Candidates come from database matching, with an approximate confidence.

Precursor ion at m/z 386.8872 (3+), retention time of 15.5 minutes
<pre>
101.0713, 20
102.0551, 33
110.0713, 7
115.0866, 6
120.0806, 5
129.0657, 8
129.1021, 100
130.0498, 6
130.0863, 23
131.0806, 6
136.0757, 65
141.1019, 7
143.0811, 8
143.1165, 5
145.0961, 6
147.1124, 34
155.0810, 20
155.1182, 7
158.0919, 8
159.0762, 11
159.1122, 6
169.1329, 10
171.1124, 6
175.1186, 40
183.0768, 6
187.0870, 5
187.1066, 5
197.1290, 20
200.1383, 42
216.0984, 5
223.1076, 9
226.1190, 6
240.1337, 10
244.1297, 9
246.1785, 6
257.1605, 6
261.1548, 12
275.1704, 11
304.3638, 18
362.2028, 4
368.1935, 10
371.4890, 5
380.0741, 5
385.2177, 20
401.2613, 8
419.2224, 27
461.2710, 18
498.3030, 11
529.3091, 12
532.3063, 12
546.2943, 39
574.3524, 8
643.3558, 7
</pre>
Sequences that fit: {"KQQIEIGTNK": "99%"}
PTMs: none | Formula: C49H87N15O17 | Calculated monoisotopic mass: 1157.6404 Da | Error: -0.6 ppm | Bond coverage: 8 of 9 | Neutral mass: 1157.640 Da
Interpreted peaks: y1-H2O = 129.10 | y1 = 147.11 | E immonium = 102.06 | y4 = 419.22 | y1-NH3 = 130.09 | b3 = 385.22 | Q immonium = 101.07 | y5 = 532.31 | y2 = 261.15 | b4 = 498.30 | b3-NH3 = 368.19 | b2-NH3 = 240.13 | y2-NH3 = 244.13 | y2²⁺ = 131.08 | b2 = 257.16 | b2-H2O²⁺ = 120.08 | y3 = 362.20

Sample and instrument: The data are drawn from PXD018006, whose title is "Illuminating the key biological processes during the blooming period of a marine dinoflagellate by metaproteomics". Sampled organism(s): Prorocentrum donghaiense. Experimental condition: material: cells (field phytoplankton); setting: coastal sea, dinoflagellate bloom area; extract: tryptic peptides, high-pH reversed-phase fraction. The digest was prepared with trypsin. Spectra were acquired by HCD fragmentation; the instrument was Q Exactive HF.